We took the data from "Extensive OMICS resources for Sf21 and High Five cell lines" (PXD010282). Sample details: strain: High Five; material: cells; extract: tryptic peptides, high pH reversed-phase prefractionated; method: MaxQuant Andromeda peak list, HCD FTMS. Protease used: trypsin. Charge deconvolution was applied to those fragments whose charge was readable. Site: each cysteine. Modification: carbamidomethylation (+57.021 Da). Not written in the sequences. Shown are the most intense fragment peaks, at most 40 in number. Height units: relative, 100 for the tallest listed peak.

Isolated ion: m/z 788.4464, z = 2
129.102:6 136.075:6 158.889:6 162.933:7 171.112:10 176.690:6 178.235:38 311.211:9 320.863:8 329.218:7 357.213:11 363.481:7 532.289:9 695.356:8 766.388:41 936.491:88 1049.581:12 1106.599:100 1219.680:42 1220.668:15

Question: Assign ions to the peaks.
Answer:
m/z 136.08: imm Y
m/z 171.11: b2
m/z 329.22: a4
m/z 357.21: b4
m/z 532.29: y5
m/z 695.36: y6
m/z 766.39: y7
m/z 936.49: y9
m/z 1049.58: y10
m/z 1106.60: y11
m/z 1219.68: y12

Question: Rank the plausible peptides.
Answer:
1. IGSVLGLGIAYAGTQR - 99%

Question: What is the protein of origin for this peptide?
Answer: 26S proteasome non-ATPase regulatory subunit 2 (LOC118269022, A0A2H1VIA1, Spodoptera frugiperda), residues 460 to 475; it is shared, with other genes numbering 1.

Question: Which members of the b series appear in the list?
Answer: b2 and b4.